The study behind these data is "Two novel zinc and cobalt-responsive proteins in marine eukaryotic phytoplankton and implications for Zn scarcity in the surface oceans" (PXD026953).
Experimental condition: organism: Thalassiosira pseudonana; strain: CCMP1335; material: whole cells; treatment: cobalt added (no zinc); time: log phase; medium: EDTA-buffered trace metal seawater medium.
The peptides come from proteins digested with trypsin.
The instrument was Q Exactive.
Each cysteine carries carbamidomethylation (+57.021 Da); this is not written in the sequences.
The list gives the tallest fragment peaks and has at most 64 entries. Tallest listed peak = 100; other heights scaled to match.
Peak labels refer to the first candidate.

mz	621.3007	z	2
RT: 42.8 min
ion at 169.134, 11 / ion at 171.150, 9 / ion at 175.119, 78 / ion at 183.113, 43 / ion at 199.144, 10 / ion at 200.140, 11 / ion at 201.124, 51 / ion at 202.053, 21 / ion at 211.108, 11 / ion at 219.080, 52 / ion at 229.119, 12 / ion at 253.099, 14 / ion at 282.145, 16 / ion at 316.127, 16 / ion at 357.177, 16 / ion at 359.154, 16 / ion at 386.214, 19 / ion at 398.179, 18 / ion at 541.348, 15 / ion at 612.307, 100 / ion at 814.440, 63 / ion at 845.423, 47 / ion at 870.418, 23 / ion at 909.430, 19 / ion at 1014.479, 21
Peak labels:
y1 +R	175.12
y3 +PN	386.21
y5 +PE	612.31
y8 +ECL	1014.48
b3 +QVE	357.18
b2-NH3	211.11
a2	200.14
Match: QVECLPEPNR
Chance of being right: 0.95
Competing matches: none in contention
Modified residues: only the fixed ones; Molecular formula: C51H84N16O18S; Monoisotopic mass: 1240.5870 Da; Mass error: -0.1 ppm; Cleavages seen: 5 of 9; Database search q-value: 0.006; Source protein: HisD, histidinol dehydrogenase (THAPS_269935, B5YLM0); Residues whose order the peaks leave open: Q1-V2, C4-L5, P6-E7, P8-N9